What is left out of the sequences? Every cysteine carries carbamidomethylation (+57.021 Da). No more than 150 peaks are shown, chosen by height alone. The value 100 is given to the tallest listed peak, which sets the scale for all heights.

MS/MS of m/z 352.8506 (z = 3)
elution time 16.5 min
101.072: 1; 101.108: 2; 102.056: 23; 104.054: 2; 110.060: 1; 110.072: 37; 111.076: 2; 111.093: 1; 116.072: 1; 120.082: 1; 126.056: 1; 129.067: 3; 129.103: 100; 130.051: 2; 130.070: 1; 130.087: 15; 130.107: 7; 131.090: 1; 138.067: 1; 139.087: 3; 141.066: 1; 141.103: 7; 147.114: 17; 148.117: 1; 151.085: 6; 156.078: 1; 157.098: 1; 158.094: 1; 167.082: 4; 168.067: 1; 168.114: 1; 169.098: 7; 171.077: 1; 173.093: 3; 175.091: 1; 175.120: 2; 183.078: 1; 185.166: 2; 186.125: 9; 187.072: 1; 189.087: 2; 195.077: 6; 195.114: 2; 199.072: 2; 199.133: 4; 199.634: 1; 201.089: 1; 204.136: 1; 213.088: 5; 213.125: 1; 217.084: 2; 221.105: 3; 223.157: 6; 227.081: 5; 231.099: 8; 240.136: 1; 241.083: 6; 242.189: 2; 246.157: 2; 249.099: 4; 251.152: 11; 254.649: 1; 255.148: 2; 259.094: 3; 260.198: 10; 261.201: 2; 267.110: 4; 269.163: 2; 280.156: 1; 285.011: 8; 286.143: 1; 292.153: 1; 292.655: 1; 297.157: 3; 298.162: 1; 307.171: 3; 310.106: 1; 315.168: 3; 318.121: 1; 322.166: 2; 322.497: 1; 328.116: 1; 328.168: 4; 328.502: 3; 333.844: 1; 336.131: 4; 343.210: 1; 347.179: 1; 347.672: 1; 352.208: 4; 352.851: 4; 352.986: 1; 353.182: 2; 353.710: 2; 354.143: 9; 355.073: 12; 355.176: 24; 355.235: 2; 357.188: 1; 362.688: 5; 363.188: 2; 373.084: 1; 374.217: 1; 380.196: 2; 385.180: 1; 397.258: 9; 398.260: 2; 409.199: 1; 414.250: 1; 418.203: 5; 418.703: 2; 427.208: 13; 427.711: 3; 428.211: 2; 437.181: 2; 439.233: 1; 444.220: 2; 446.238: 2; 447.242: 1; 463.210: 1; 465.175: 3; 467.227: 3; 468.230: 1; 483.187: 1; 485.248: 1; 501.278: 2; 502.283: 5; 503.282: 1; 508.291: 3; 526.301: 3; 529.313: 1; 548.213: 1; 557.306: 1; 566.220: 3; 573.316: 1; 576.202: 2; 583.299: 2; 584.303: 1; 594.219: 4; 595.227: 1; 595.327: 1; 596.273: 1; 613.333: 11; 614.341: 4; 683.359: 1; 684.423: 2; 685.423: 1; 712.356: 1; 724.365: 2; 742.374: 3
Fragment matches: imm(K) 101.108 | imm(E) 102.056 | imm(H) 110.072 | imm(H) 13C 111.076 | y1-H2O+ 129.103 | y1-NH3+ 130.087 | y1-NH3+ 13C 131.090 | y1+ 147.114 | y1+ 13C 148.117 | b2-H2O+ 168.114 | b2-NH3+ 169.098 | b2+ 186.125 | y3++ 199.133 | y3++ 13C 199.634 | y2-H2O+ 242.189 | y4-H2O++ 254.649 | y2+ 260.198 | y2+ 13C 261.201 | b3-H2O+ 297.157 | b3-H2O+ 13C 298.162 | y5++ 307.171 | b3+ 315.168 | y8+++ 333.844 | internal SEH-H2O 336.131 | prec-NH3+++ 347.179 | prec+++ 352.851 | prec+++ 13C 353.182 | internal SEH 354.143 | y6-H2O++ 362.688 | y6-H2O++ 13C 363.188 | internal EHL 380.196 | y3+ 397.258 | y3+ 13C 398.260 | y7-H2O++ 427.208 | y7-H2O++ 13C 427.711 | y7-H2O++ 13C2 428.211 | internal SEHL 467.227 | internal SEHL 13C 468.230 | internal ESEH 483.187 | y4-H2O+ 508.291 | y4+ 526.301 | y5-H2O+ 595.327 | y5+ 613.333 | y5+ 13C 614.341 | y6-H2O+ 724.365 | y6+ 742.374
First choice: GKEESEHLK (prob. 99%)
Modified residues: none; Chemical formula: C44H73N13O17; Monoisotopic mass: 1055.5247 Da; Precursor mass error: +4.9 ppm; Cleavages seen: 8 of 8; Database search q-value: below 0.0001; Protein: Mitochondrial outer membrane protein OM14 C-terminal domain-containing protein (CAALFM_C101490WA, Q5A8Z9); Species: Candida albicans; Measured neutral mass: 1055.530 Da

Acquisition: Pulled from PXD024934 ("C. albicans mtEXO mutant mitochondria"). Sampled organism(s): Candida albicans. Conditions of this sample: material: isolated mitochondria; extract: FASP trypsin digest. Cleaved with trypsin. How were the spectra acquired? On LTQ Orbitrap Elite, using HCD.